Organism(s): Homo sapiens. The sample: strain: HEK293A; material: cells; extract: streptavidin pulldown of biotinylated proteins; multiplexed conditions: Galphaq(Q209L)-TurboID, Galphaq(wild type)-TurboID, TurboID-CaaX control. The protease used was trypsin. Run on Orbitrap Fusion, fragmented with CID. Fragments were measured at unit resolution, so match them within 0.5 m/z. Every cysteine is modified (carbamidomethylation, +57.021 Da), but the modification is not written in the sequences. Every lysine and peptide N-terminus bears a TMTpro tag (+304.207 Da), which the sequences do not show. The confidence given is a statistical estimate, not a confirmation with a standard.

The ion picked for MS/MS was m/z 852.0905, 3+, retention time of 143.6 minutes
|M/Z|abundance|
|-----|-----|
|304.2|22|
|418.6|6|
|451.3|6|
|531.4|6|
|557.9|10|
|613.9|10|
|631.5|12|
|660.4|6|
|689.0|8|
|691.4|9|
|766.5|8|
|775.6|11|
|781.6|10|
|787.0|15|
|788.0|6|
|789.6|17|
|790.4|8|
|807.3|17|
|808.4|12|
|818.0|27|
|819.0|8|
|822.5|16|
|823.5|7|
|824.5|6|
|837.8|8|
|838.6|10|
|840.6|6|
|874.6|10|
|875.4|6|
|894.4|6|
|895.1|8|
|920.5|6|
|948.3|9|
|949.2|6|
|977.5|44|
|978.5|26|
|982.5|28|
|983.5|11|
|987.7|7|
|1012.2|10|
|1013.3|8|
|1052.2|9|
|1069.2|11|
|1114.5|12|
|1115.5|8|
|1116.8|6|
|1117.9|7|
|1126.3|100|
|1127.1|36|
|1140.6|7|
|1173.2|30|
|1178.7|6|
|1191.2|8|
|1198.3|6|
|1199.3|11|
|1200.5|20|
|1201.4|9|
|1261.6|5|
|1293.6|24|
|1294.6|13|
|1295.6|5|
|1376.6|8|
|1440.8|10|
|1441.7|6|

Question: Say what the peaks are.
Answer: 1126.3: b(16)^2, 977.5: y(8), 982.5: b(5), 818.0: b(11)^2, 978.5: y(8) iso1, 1293.6: b(8), 304.2: y(2), 789.6: b(10)^2, 807.3: y(6), 822.5: b(4), 787.0: y(13)^2, 1294.6: b(8) iso1, 631.5: y(10)^2, 1114.5: y(9), 983.5: b(5) iso1, 1069.2: y(17)^2, 1440.8: b(9), 874.6: b(12)^2, 1012.2: b(14)^2, 557.9: y(9)^2, 691.4: b(3), 948.3: b(13)^2, 1115.5: y(9) iso1, 689.0: y(11)^2, 1376.6: y(11), 823.5: b(4) iso1, 1441.7: b(9) iso1, 920.5: y(7), 531.4: b(2), 1178.7: b(7), 660.4: y(5), 1261.6: y(10)

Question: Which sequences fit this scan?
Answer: LLCMCPVDFHGIFQLDER
Estimated probability: 0.99

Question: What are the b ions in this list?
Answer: b2, b3, b4, b5, b7, b8, b9, b10, b11, b12, b13, b14 and b16.

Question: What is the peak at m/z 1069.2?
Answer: That peak, m/z 1069.2, is y(17)^2: the last 17 residues (LCMCPVDFHGIFQLDER), charge 2+.

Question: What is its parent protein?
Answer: Phosphatidylinositol 4-kinase alpha (PI4KA, P42356), residues 56 to 73.